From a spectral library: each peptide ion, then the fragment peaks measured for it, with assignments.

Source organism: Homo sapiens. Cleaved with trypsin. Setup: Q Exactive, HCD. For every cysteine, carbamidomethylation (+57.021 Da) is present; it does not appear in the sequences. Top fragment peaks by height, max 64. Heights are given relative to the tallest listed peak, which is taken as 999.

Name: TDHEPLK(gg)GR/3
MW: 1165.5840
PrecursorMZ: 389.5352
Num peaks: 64
102.06 139 imm E
102.09 166
106.05 115
110.07 555 imm H
115.05 358
115.09 106
120.08 115
129.07 95
129.10 999
130.09 425
132.01 89
136.08 176
141.10 522
143.12 82
147.11 525
156.08 151
171.08 96
171.11 275
172.10 95
172.13 196
173.09 159
173.13 299
175.12 268 y1
189.16 889
200.14 105
201.09 137
201.12 119
202.11 749
204.13 218
209.13 190
215.14 172
218.90 169
223.06 83
232.14 728 y2
243.15 154
249.10 91
253.09 299
258.14 144
261.16 95
267.11 250
271.14 125
290.62 143 b5 2+
294.18 87 y4 2+
300.19 84
318.20 86
336.13 155 b3-H2O
354.14 300 b3
355.07 132
359.23 174
360.67 86
371.20 94
371.23 213
372.19 210
382.14 127 internal-DHE
417.26 419
418.74 106
465.17 154 b4-H2O
474.28 457 y3
483.18 305 b4
570.37 223
580.24 175 b5
587.36 96 y4
627.40 177
684.42 141 y5
Posterior probability: 99%

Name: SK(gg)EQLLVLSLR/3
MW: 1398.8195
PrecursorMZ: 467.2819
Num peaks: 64
101.07 61 imm Q
102.06 62 imm E
110.07 352
115.05 55
115.09 49
120.08 526
123.08 52
123.12 68
129.07 62
129.10 245
130.09 172
136.08 232
141.10 64
143.12 142
147.11 220
156.08 58
157.13 217
158.09 87 y1-NH3
159.09 51
166.09 48
173.13 306 internal-LS-CO
175.12 407 y1
183.15 55
185.13 57
185.17 235 internal-LV-CO
187.14 73
189.16 60
199.18 63 internal-LL-CO
201.12 171 internal-LS
202.11 53
213.16 119 internal-LV
217.52 55
217.53 88
227.18 52 internal-LL
239.11 81
258.11 67 internal-EQ
260.20 58
262.14 63
271.14 67
271.18 92 y2-NH3
288.20 90 y2
294.18 54
296.20 49
322.19 48
328.17 90
330.18 83 b2
336.69 75
353.20 49
358.21 117 y3-NH3
365.15 76
375.24 541 y3
459.22 65 b3
488.32 938 y4
512.21 58
549.32 48
570.25 60 b4-NH3
587.28 188 b4
587.39 999 y5
682.35 71 b5-H2O
683.34 141 b5-NH3
688.44 64
700.37 289 b5
700.47 183 y6
813.45 95 b6
Posterior probability: 99%

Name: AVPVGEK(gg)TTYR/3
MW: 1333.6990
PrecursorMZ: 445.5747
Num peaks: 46
110.07 25
115.05 22
120.08 43
129.10 29
136.08 21 imm Y
141.10 18
143.12 184 a2
147.11 14
149.05 88
157.13 28
167.06 198
168.06 11
169.13 161
171.11 59 b2
175.12 39 y1
185.13 10
191.12 14
197.13 63
202.11 23
219.17 20
223.06 35
225.04 56
227.02 10
324.99 26
338.18 22 y2
341.02 84
343.00 49
357.86 17
359.03 999
363.86 22
369.87 13
383.19 10 internal-PVGE
400.22 11
427.72 14
429.09 43
439.23 37 y3
447.23 13 y6-H2O 2+
485.25 11
525.78 17
540.28 43 y4
543.33 11
561.30 11
582.80 32 y9 2+
782.42 19 y5
968.48 81 y7
1067.55 21 y8
Posterior probability: 99%

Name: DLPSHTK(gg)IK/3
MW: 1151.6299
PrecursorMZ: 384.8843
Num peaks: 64
102.06 33
102.09 862
110.07 241 imm H
115.05 106
123.12 180
128.11 33
129.10 298 y1-H2O
130.09 183 y1-NH3
130.16 73
133.04 47
136.08 33
138.07 25
138.09 28
141.10 153
146.06 25
147.11 272 y1
156.10 60
157.10 79 internal-PS-CO
167.06 41
171.08 32
175.12 36
182.05 65
183.11 117
184.10 43
184.17 84
185.09 35 internal-PS
185.17 44
199.07 46
201.12 999 a2
213.16 34
219.03 75
221.08 26
224.60 25
225.04 169
225.10 61 internal-SH
229.12 85 b2
239.10 112
240.13 49
258.15 119
260.20 52 y2
263.07 29
276.16 88
295.10 39
299.06 57
302.20 593 y4 2+
356.23 29 internal-K(gg)I
361.72 95 y5-H2O 2+
366.15 27
366.22 24
367.15 33
370.73 135 y5 2+
375.22 98
375.72 25
405.24 93 y6-H2O 2+
414.24 70 y6 2+
434.26 26
453.76 62 y7-H2O 2+
462.77 156 y7 2+
488.31 40
502.34 59 y3
603.38 120 y4
648.34 25
740.44 44 y5
827.48 50 y6
Posterior probability: 99%

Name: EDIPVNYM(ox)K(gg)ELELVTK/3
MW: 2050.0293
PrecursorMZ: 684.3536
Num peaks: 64
101.07 220
102.06 202 a1
110.07 612
120.08 472
129.07 94
129.10 419 y1-H2O
130.09 216 y1-NH3
136.08 813 imm Y
141.10 90
143.12 150
147.11 346 y1
169.13 660
173.13 172
175.12 377
181.06 107
183.11 105
185.17 193
186.12 193
187.11 93
187.14 986
197.13 397
199.07 232
199.18 243
201.12 335
213.16 99
215.14 278
217.08 200 a2
218.13 96
218.14 108
227.07 539 b2-H2O
227.18 96
229.12 187
230.08 115
230.15 132 y2-H2O
235.12 125
243.13 170
245.08 999 b2
248.16 693 y2
249.16 406
250.12 88
277.16 160
288.20 91
311.17 361 internal-PVN
312.16 235
347.23 224 y3
460.31 212 y4
474.24 101 internal-PVNY
488.32 94
500.36 102
543.97 92
557.34 97
563.33 165
589.36 193 y5
621.28 90 internal-PVNYM(ox)
646.33 144
692.37 115 y10 2+
702.44 218 y6
749.39 171 y11 2+
754.35 99
763.45 307
815.45 153 y13-CH4SO 2+
831.49 132 y7
847.45 320 y13 2+
1073.63 104 y8
Posterior probability: 99%

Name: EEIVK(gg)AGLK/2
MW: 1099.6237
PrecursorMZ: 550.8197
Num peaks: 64
101.07 64 internal-AG-CO
102.06 166 a1
110.07 161
115.05 158
120.08 106
129.07 68 internal-AG
129.10 339 y1-H2O
130.09 241 y1-NH3
136.08 108
141.10 89
143.12 56
147.11 479 y1
167.08 76
173.09 86
173.13 64
175.12 61
185.17 234 internal-IV-CO
187.14 224
195.08 154
213.09 198
213.16 61 internal-IV
215.14 102
231.10 480 a2
239.10 114
241.08 391 b2-H2O
244.17 81
259.09 681 b2
260.20 90 y2
271.14 80
298.14 65
301.19 211
302.40 80
314.18 101 internal-K(gg)A
317.22 367 y3
326.17 195
336.72 101
354.17 355 b3-H2O
364.76 58
365.14 58
365.24 207 y6 2+
371.20 67 internal-K(gg)AG
372.18 123 b3
383.15 62
388.26 752 y4
393.27 54
421.78 69 y7 2+
425.24 68
453.24 69 b4-H2O
484.29 206 internal-K(gg)AGL
493.25 111
501.30 72
503.76 58
512.76 100
513.30 73
521.77 70
572.34 92
573.38 93
583.36 75
630.40 999 y5
659.37 129
660.38 273
672.44 90
729.46 796 y6
842.55 420 y7
Posterior probability: 99%